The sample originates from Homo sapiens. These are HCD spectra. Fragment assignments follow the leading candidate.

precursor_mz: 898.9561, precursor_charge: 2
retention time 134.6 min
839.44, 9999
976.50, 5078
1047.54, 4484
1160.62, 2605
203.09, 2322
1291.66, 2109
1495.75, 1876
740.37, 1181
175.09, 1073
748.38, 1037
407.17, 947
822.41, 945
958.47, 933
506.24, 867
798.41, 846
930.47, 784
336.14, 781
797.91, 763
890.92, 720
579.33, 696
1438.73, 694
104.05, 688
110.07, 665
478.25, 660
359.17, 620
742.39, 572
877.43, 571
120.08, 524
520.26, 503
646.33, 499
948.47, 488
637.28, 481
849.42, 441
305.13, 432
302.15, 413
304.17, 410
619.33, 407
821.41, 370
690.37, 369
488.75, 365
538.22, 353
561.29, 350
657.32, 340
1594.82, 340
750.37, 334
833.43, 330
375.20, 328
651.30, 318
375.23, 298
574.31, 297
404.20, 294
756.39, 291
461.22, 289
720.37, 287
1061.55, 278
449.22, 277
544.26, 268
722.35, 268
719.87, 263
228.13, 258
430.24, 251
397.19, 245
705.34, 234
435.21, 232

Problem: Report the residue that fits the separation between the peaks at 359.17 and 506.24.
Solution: Gap 147.07: phenylalanine (F), residue mass 147.07.

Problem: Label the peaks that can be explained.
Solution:
104.05 → immonium M
110.07 → immonium H
120.08 → immonium F
175.09 → a2+
203.09 → b2+
228.13 → AVG internal
302.15 → b3+
304.17 → VGF internal
336.14 → GFM internal
359.17 → b4+
375.20 → AVGF internal
375.23 → y3+
435.21 → VGFM internal
449.22 → GFML internal
478.25 → a5+
488.75 → y8++
506.24 → b5+
579.33 → y5+
637.28 → b6+
646.33 → y11++
719.87 → y12++
720.37 → y12++ isotope
742.39 → y6+
748.38 → y13++
750.37 → b7+
797.91 → y14++
798.41 → y14++ isotope
821.41 → b8+
822.41 → y7-NH3+
833.43 → y15++
839.44 → y7+
930.47 → a9+
958.47 → b9+
976.50 → y8+
1047.54 → y9+
1160.62 → y10+
1291.66 → y11+
1438.73 → y12+
1495.75 → y13+
1594.82 → y14+

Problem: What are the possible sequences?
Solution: MAVGFMLAHPYGFTRV, 99%

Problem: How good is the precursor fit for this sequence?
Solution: A theoretical m/z of 898.9524 puts the error at +4.1 ppm.

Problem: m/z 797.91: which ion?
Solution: m/z 797.91 is labelled y14++, which refers to the last 14 residues (VGFMLAHPYGFTRV), charge 2+.

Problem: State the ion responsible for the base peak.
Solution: m/z 839.44 represents y7+, namely the last 7 residues (PYGFTRV), charge 1+.